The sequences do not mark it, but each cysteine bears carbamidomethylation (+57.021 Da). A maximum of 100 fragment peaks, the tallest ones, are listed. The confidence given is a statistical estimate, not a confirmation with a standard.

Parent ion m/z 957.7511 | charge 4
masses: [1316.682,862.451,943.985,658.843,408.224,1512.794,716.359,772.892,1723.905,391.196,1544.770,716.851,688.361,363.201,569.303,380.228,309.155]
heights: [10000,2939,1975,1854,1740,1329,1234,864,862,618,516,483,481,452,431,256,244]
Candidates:
1. VGAYLFVDMAHVAGLVAAGVYPNPVPFADVVTTTTHK [tentative, 60%]
Neutral mass: 3826.975 Da
Fragment matches:
int. PNP 309.155
a(4) 363.201
b(4) 391.196
int. PNPV 408.224
y(5)-H2O 569.303
y(12)^2+ 658.843
y(6) 688.361
b(14)^2+ 716.359
b(15)^2+ 772.892
y(16)^2+ 862.451
y(17)^2+ 943.985
y(12) 1316.682
y(14) 1512.794
b(15) 1544.770
y(16) 1723.905

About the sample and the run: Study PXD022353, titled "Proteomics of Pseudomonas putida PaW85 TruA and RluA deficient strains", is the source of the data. The specimen is from Pseudomonas putida KT2440. Sample conditions: strain: PaW85 (KT2440 isogenic); material: whole cells; genotype: truA deletion; medium: M9 glucose + casamino acids; time: mid-log phase. Digestion: trypsin. MS/MS acquired on LTQ Orbitrap XL.